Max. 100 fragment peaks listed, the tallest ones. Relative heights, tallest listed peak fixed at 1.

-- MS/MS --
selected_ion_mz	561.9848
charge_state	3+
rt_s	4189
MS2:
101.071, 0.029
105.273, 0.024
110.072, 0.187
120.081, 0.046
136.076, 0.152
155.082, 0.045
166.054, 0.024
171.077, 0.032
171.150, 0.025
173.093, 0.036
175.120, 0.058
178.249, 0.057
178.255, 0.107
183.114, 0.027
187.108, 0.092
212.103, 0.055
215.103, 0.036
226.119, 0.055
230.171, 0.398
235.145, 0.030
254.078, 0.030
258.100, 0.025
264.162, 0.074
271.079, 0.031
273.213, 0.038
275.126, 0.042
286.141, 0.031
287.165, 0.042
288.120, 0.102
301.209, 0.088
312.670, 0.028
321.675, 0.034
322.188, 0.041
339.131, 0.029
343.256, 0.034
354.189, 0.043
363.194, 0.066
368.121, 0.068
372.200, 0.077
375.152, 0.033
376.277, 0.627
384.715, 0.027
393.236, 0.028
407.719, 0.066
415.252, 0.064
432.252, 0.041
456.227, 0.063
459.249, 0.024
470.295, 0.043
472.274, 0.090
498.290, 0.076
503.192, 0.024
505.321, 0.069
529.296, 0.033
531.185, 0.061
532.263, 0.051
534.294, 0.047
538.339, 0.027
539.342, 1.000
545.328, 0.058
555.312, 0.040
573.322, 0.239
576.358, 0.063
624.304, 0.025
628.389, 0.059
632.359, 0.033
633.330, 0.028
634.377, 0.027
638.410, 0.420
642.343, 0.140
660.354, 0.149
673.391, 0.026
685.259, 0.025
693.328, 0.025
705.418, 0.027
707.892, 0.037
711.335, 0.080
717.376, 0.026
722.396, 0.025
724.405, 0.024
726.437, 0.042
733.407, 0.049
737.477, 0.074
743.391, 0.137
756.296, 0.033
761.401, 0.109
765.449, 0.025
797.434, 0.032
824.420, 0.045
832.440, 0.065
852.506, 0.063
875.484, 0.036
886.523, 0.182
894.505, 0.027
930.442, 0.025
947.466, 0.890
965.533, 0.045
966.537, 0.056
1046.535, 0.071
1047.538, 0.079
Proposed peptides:
1. (+229.16)-ANGTSTADVVYK(+229.16) (confidence 0.99)
Formula: C68[13C]8H124N16[15N]2O24
Calculated monoisotopic mass: 1682.9245 Da
Precursor error: +4.8 ppm
Intensity explained: 64%
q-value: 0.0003
Source protein: Prepilin-type N-terminal cleavage/methylation domain-containing protein (Dhaf_3556, B8FQB3)
Protein positions: 136-147
Protein's organism: Desulfitobacterium hafniense
Annotated peaks: 376.277 y1 | 539.342 y2 | 638.410 y3 | 737.477 y4 | 852.506 y5 | 301.209 b1 | 415.252 b2 | 472.274 b3 | 573.322 b4 | 660.354 b5 | 761.401 b6 | 832.440 b7 | 947.466 b8 | 1046.535 b9 | 555.312 b4-H2O | 642.343 b5-H2O | 743.391 b6-H2O | 930.442 b8-NH3 | 273.213 a1 | 545.328 a4 | 632.359 a5 | 733.407 a6 | 155.082 int. TA-H2O | 173.093 int. TA | 187.108 int. DV-CO | 215.103 int. DV | 286.141 int. ADV | 288.120 int. TAD | 375.152 int. STAD | 136.076 immonium Y | 230.171 whole tag | 1047.538 b9 isotope

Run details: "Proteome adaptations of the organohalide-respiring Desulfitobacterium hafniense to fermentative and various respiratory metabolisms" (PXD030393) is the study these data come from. The sample derives from Desulfitobacterium hafniense DCB-2. Sample conditions: strain: DCB-2; material: cells; extract: OFF-Gel peptide fraction; fraction: 04. The sample was digested using trypsin. MS2 spectra: HCD, acquired on Orbitrap Fusion Lumos.